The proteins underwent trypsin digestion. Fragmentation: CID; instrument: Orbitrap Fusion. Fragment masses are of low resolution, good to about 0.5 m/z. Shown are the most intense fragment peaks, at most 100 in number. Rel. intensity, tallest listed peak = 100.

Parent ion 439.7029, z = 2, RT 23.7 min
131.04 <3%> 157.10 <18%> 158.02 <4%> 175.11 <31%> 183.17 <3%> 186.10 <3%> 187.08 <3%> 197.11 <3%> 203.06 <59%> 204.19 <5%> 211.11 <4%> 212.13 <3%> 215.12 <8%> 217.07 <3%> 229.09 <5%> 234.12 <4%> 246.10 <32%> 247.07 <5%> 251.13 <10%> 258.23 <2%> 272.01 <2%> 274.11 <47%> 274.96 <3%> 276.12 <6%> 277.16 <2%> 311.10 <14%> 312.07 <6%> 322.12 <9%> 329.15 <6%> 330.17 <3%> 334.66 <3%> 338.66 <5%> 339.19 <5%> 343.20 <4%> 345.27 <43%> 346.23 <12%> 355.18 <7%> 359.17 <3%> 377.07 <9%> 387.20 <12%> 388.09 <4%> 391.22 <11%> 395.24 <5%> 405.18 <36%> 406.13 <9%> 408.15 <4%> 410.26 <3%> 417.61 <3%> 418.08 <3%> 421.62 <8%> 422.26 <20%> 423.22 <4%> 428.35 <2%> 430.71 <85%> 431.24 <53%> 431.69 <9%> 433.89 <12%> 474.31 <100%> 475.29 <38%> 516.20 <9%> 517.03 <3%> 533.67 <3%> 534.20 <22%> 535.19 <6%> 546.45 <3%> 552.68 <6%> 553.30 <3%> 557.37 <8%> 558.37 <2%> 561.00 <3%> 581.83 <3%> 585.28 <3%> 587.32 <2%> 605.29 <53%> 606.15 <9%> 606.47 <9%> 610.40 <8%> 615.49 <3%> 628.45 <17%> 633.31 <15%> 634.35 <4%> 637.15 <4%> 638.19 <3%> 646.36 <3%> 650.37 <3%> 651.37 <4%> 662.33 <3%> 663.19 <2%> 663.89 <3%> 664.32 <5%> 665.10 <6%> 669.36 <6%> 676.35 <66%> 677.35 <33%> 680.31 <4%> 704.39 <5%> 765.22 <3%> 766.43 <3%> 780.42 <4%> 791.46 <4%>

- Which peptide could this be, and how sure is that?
  SDAMEVAR
How sure: firm, 99%

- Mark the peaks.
  157.10: y1-H2O
175.11: y1 or a2
203.06: b2
246.10: a3 or y2
274.11: b3
345.27: y3
387.20: b4-H2O or y7-H2O++
405.18: b4
406.13: b4 iso1
430.71: parent-H2O++
474.31: y4
475.29: y4 iso1
516.20: b5-H2O
517.03: b5-H2O iso1
534.20: b5
535.19: b5 iso1
587.32: y5-H2O
605.29: y5
606.15: y5 iso1
633.31: b6
634.35: b6 iso1
676.35: y6
677.35: y6 iso1
704.39: b7
791.46: y7